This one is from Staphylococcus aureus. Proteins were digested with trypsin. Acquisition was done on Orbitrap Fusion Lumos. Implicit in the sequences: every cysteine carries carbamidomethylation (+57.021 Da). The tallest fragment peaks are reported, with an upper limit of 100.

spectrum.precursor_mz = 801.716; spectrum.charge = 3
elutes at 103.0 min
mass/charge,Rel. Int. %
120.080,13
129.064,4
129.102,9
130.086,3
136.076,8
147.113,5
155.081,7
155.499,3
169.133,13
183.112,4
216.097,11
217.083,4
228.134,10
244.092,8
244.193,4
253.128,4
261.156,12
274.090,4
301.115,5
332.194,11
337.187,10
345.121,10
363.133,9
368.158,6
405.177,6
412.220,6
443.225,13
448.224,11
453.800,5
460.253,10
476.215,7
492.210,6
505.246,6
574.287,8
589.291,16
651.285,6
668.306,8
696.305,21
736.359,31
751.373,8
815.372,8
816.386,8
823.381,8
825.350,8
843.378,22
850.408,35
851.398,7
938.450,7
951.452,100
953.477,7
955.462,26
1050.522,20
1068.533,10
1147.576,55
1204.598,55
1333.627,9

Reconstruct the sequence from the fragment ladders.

The 3+ precursor at m/z 801.716 corresponds to a neutral mass of 2402.126 Da.

With water plus a proton (19.018) as the starting point, the y ladder from the C-terminus reads:
y1 147.113: +128.095 = K
y2 261.156: +114.043 = N
y3 332.194: +71.038 = A
y4 460.253: +128.059 = Q
y5 589.291: +129.038 = E
y6 736.359: +147.068 = F
y7 850.408: +114.049 = N
y8 951.452: +101.044 = T
y9 1050.522: +99.070 = V
y10 1147.576: +97.054 = P
y11 1204.598: +57.022 = G
y12 1333.627: +129.029 = E
Delta (MH+ - last y): 1069.51 = a gap (residues unknown)

The b ladder begins at 1.007 (a proton) and is read from the N-terminus:
b(n) 129.064: +128.057 = a gap, perhaps Q, or A + G
b(n) 216.097: +87.033 = S
b(n) 363.133: +147.036 = M(+15.99)
b(n) 476.215: +113.082 = L/I
b(n) 696.305: +220.090 = a gap, perhaps G + Y
b(n) 843.378: +147.073 = F

Joining the ladders at b 843.378 and y 1333.627: 227.14 = a gap, perhaps A + R, or L/I + N, or Q + V

Combined: <128.057>SM[Oxidation]L<220.090>F<227.14>EGPVTNFEQANK. These steps give only the mass of each gap. I and L are not distinguished.

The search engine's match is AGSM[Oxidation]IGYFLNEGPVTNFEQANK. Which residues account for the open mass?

AG accounts for the 128.057 gap (calc. 128.059).
GY accounts for the 220.090 gap (calc. 220.085).
LN accounts for the 227.14 gap (calc. 227.127).
The whole peptide comes to 2402.121 Da, against 2402.126 measured.

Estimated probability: 99%
Peak annotations: [(951.45, "y8+"), (1204.60, "y11+"), (1147.58, "y10+"), (850.41, "y7+"), (736.36, "y6+"), (955.46, "y17-H2O++"), (843.38, "b8+"), (696.31, "b7+"), (1050.52, "y9+"), (589.29, "y5+"), (120.08, "imm F"), (443.23, "y4-NH3+"), (261.16, "y2+"), (216.10, "b3+"), (448.22, "a5+"), (332.19, "y3+"), (228.13, "internal-LN"), (460.25, "y4+"), (345.12, "b4-H2O+"), (129.10, "y1-H2O+"), (363.13, "b4+"), (1333.63, "y12+"), (815.37, "a8+"), (668.31, "a7+"), (244.09, "internal-NE"), (574.29, "y10++"), (825.35, "b8-H2O+"), (136.08, "imm Y"), (155.08, "internal-GP"), (938.45, "b9-H2O+"), (476.22, "b5+"), (405.18, "internal-FEQ"), (368.16, "internal-GYF"), (412.22, "b5-CH4SO+"), (492.21, "internal-TNFE"), (301.12, "internal-NEG"), (147.11, "y1+"), (129.06, "b2+"), (130.09, "y1-NH3+")]